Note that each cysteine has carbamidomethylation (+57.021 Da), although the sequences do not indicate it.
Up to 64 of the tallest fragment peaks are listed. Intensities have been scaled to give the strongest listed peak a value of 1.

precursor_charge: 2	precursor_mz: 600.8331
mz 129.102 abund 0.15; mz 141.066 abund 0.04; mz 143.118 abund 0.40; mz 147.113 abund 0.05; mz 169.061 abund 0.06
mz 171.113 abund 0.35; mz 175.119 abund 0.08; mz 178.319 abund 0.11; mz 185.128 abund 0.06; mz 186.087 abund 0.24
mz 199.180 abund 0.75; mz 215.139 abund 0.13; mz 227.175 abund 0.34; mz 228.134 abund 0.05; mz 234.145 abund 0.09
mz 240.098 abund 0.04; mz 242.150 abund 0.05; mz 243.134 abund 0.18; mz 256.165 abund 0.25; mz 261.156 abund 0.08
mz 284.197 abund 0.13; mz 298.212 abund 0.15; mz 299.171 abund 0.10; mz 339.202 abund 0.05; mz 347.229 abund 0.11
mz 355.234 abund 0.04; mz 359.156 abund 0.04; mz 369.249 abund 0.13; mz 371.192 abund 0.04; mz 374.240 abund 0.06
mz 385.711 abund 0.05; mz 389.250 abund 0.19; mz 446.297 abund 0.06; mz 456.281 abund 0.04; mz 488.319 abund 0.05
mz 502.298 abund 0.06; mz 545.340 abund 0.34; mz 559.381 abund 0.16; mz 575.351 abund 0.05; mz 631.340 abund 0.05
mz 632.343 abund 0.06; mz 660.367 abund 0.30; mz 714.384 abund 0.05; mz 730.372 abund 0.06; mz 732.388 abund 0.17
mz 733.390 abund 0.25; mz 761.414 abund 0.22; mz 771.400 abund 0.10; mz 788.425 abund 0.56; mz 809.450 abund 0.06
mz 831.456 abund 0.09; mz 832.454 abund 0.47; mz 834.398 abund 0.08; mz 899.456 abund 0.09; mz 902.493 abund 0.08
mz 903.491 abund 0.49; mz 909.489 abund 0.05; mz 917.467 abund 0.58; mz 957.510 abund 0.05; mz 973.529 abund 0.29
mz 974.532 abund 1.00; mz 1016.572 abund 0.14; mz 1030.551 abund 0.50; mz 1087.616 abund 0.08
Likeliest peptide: AVLEQDGVTLR (99%)
Modified residues: none
Elemental formula: C51H89N15O18
Monoisotopic mass: 1199.6510 Da
Error: +0.5 ppm
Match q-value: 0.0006
Measured neutral mass: 1199.652 Da
Order not fixed by the main ion series: A1-V2, T9-L10
Interpreted peaks: y(1) +R = 175.119, y(3) +TL = 389.250, y(4) +V = 488.319, y(5) +G = 545.340, y(6) +D = 660.367, y(7) +Q = 788.425, y(8) +E = 917.467, y(9) +L = 1030.551, b(2) +AV = 171.113, b(3) +L = 284.197, y(7)-NH3 = 771.400, y(7)-H2O^2+ = 385.711, y(8)-H2O = 899.456, a(2) = 143.118, internal LEQ = 371.192
Probably co-isolated: IIAAVTEQLNK, 2+, precursor 600.35. Ions: y(1) = 147.113, b(2) = 227.175, y(2) = 261.156, b(3) = 298.212, b(4) = 369.249, y(3) = 374.240, y(4) = 502.298, y(5) = 631.340, y(6) = 732.388, y(7) = 831.456, y(8) = 902.493, y(9) = 973.529

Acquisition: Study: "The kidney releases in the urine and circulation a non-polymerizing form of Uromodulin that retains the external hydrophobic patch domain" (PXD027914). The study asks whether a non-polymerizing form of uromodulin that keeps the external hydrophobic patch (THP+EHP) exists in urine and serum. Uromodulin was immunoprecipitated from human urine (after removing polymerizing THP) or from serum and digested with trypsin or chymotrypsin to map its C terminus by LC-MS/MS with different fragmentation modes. Peptides were generated by digestion with trypsin. Fragmentation = HCD.